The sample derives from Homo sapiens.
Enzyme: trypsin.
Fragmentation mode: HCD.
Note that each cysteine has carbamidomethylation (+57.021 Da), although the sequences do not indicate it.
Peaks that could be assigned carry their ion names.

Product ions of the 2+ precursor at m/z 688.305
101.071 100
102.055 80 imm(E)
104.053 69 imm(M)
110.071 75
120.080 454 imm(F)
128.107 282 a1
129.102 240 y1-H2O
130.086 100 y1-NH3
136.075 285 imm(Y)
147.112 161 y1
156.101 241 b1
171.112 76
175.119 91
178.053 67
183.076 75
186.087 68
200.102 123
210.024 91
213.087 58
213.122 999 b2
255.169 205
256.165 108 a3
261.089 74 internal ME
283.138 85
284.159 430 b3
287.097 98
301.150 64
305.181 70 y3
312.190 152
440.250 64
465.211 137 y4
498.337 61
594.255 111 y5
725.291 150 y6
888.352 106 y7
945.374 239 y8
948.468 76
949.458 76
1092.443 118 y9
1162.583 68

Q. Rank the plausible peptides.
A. [Acetyl]-IGAFGYMECSAK
Confidence: almost certain
Also possible: -